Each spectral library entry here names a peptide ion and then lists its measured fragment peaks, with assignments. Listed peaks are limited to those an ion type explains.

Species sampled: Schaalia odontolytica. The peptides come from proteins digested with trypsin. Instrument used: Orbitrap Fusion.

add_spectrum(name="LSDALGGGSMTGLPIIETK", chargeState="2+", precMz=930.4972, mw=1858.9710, mz=[1360.714, 700.424, 387.187, 1303.691, 971.577, 1246.674, 1102.616, 359.192, 870.530, 316.150, 1189.651, 490.287, 274.102, 377.203, 472.277, 248.160, 500.272, 1342.713, 1473.802, 813.512, 298.140, 453.272, 682.418, 1047.487, 1142.542, 554.316, 369.176, 921.486, 201.123, 1029.469, 740.357, 1160.562, 324.227, 300.155, 671.339, 211.144, 482.264, 758.361, 344.183, 557.295, 795.506, 183.148, 147.112, 1285.689, 185.128, 187.071, 129.102, 889.414, 653.321, 242.149, 357.180], rel_int=[1000, 896, 324, 323, 299, 236, 225, 216, 179, 175, 173, 166, 139, 118, 115, 87, 75, 69, 63, 62, 57, 49, 47, 45, 42, 36, 35, 32, 32, 30, 27, 27, 27, 26, 25, 24, 23, 23, 23, 22, 21, 21, 20, 18, 17, 17, 16, 15, 14, 13, 13], label=["y14+", "y6+", "b4+", "y13+", "y9+", "y12+", "y10+", "y3-H2O+", "y8+", "b3+", "y11+", "y4+", "SDA internal", "y3+", "y4-H2O+", "y2+", "b5+", "y14-H2O+", "y15+", "y7+", "b3-H2O+", "PIIE internal", "y6-H2O+", "b12+", "b13-H2O+", "PIIET internal", "b4-H2O+", "prec-H2O++", "b2+", "b12-H2O+", "b9-H2O+", "b13+", "LPI internal", "DAL internal", "b8+", "LP internal", "b5-H2O+", "b9+", "IET internal", "b6+", "y7-H2O+", "LP-CO internal", "y1+", "y13-H2O+", "AL internal", "DA internal", "y1-H2O+", "b10+", "b8-H2O+", "ALG internal", "DALG internal"])
Estimated confidence: confident, 99%

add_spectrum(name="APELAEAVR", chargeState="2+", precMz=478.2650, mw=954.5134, mz=[787.429, 658.387, 884.483, 545.303, 175.119, 227.102, 474.267, 169.097, 141.102, 769.422, 298.139, 199.107, 345.223, 340.186, 173.091, 183.076, 433.740, 274.185, 411.221, 201.086, 383.227, 143.117, 215.138, 171.112, 257.160, 611.307, 328.197, 243.133], rel_int=[1000, 913, 734, 587, 203, 193, 174, 138, 134, 132, 120, 114, 97, 74, 66, 56, 44, 41, 40, 30, 30, 23, 18, 18, 17, 16, 15, 15], label=["y7+", "y6+", "y8+", "y5+", "y1+", "PE internal", "y4+", "b2+", "a2+", "y7-H2O+", "b3+", "PE-CO internal", "y3+", "PEL internal", "AE-CO internal", "AE-H2O internal", "y8-H2O++", "y2+", "b4+", "AE internal", "a4+", "AV-CO internal", "EL-CO internal", "AV internal", "y2-NH3+", "b6+", "y3-NH3+", "EL internal"])
Estimated confidence: confident, 99%

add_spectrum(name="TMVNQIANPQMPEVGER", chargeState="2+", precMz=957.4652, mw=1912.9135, mz=[1042.497, 1227.578, 686.346, 1156.539, 1340.663, 817.384, 574.265, 855.399, 233.095, 361.182, 670.325, 945.447, 1582.761, 243.109, 758.387, 1025.467, 460.250, 342.175, 205.100, 175.119, 741.363, 557.240, 356.192, 669.338, 332.163, 1210.546, 446.208, 730.386, 242.148, 214.118, 556.255, 427.229, 872.428, 844.427], rel_int=[1000, 676, 394, 350, 202, 116, 77, 60, 50, 49, 48, 39, 39, 38, 31, 31, 30, 28, 27, 27, 25, 24, 23, 23, 22, 21, 20, 16, 15, 15, 14, 13, 13, 11], label=["y9+", "y11+", "y6+", "y10+", "y12+", "y7+", "b5+", "b8-NH3+", "b2+", "y3+", "b6-NH3+", "y8+", "y14+", "NQ internal", "b7+", "y9-NH3+", "y4+", "VNQ internal", "a2+", "y1+", "b7-NH3+", "b5-NH3+", "NQI internal", "b6-H2O+", "b3+", "y11-NH3+", "b4+", "a7+", "QI internal", "VN internal", "b5-H2O+", "NQIA internal", "b8+", "a8+"])
Estimated confidence: confident, 99%

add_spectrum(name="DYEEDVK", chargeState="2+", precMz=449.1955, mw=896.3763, mz=[251.102, 619.292, 246.180, 601.285, 490.251, 356.108, 136.075, 374.118, 147.112, 129.101, 361.207, 279.099, 472.238, 130.086, 261.085], rel_int=[1000, 780, 300, 266, 155, 139, 127, 110, 107, 79, 64, 61, 58, 34, 34], label=["a2+", "y5+", "y2+", "y5-H2O+", "y4+", "EED-H2O internal", "immonium Y", "EED internal", "y1+", "y1-H2O+", "y3+", "b2+", "y4-H2O+", "y1-NH3+", "b2-H2O+"])
Estimated confidence: confident, 98%